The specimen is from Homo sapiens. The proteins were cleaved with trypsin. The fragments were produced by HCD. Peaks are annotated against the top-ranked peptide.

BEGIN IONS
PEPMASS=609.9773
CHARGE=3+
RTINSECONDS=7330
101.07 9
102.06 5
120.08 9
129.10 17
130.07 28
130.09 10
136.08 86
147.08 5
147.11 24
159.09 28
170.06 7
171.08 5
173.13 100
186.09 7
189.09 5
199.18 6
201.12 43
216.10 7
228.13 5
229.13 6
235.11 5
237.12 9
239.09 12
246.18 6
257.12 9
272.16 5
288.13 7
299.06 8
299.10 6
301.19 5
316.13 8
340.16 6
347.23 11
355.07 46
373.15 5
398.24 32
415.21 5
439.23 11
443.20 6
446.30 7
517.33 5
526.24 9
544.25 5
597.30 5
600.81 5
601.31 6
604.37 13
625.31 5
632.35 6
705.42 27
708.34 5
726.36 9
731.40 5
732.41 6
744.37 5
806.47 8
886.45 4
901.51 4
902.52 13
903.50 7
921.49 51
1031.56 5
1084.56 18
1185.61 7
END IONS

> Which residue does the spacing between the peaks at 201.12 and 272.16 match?
Between the peaks lies a gap of 71.04, matching alanine (A), for which the residue mass is 71.04.

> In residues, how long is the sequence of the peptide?
18 residues in total.

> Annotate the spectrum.
129.10 is y1-18, 130.09 is y1-17, 136.08 is Imm-Y, 147.11 is y1, 159.09 is Imm-W, 171.08 is int TS-18, 173.13 is a2, 186.09 is int AGG, 189.09 is int TS, 201.12 is b2, 228.13 is int VAG, 246.18 is y2, 257.12 is int AGGA, 272.16 is b3, 288.13 is int WT, 347.23 is y3, 439.23 is b6-18, 446.30 is y4, 517.33 is y5, 604.37 is y6, 625.31 is b7-18, 705.42 is y7, 726.36 is b8-18, 744.37 is b8, 806.47 is y8, 921.49 is y9, 1084.56 is y10, 1185.61 is y11

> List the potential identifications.
TVAGGAWTYN[+0.9840]TTSAVTVK
How sure: 99%
Other contenders: nothing close
Likely co-fragmented peptide: WEGLVYAPPGK (2+), giving 301.19 is y3, 316.13 is b2, 373.15 is b3, 398.24 is y4, 632.35 is y6, 901.51 is y9